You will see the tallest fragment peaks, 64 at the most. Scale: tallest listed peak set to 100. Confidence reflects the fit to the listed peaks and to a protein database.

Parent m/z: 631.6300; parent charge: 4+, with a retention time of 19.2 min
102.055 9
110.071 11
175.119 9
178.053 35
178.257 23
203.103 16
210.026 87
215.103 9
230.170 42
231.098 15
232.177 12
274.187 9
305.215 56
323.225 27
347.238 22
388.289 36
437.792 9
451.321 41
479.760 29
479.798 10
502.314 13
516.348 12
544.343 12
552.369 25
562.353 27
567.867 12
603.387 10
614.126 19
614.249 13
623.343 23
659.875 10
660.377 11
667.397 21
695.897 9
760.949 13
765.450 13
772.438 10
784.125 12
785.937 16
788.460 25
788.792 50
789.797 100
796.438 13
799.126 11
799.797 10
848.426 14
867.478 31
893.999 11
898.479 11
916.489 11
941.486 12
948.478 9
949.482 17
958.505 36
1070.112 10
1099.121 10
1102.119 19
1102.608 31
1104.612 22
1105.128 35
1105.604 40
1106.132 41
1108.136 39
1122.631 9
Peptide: [+304.2071]-K[+304.2071]HEWEAHNK[+304.2071]K[+304.2071] - fairly confident
Modifications: a TMTpro tag on the N-terminus, a TMTpro tag on K1, a TMTpro tag on K9 and a TMTpro tag on K10
Formula: C90[13C]28H187N23[15N]8O28
Calculated monoisotopic mass: 2522.4864 Da
Intensity explained: 15%
Cleavages seen: 6 of 9
Protein's organism: Mus musculus
Neutral mass: 2522.491 Da
Order not fixed by the main ion series: W4-E5, H7-K9
Assignments: y1 +K[+304.2071] 451.321; y4++ +HNK[+304.2071] 567.867; y5++ +A 603.387; y7++ +WE 760.949; y9++ +HE 893.999; b2++ +[+304.2071]-K[+304.2071]H 437.792; b3++ +E 502.314; b5++ +WE 659.875; imm. E 102.055; imm. H 110.071; intact tag 305.215; b5++ iso1 660.377

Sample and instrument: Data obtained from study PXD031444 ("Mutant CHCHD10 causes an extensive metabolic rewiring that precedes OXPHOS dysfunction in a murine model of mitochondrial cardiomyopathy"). The biological material was derived from Mus musculus. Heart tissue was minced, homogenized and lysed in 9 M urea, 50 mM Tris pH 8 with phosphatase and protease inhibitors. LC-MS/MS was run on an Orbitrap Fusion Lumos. The sample: material: heart. Digestion of the proteins employed trypsin. Run on Orbitrap Fusion Lumos, fragmented with HCD.